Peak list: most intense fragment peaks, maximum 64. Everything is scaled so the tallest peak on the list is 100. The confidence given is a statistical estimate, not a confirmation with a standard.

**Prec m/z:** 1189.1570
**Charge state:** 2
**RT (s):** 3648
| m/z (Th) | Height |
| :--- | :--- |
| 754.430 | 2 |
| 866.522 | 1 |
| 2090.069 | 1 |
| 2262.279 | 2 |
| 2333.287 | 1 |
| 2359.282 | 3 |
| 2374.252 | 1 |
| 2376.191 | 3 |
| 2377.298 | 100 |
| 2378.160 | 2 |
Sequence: N(+0.98)GLLLIELHSLQPELTSSNIGK
Assignment confidence: 40%
Runners-up: none
Neutral mass: 2376.299 Da
Annotation: b7 (754.430), y21 (2262.279), p (2377.298)

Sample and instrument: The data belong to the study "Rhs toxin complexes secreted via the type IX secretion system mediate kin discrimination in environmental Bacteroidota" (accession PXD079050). Source organism: Chryseobacterium nematophagum. Sample conditions: material: culture supernatant (secreted proteins); time: overnight culture; extract: TCA precipitation. Protein cleavage by trypsin. Instrument for these spectra: timsTOF HT.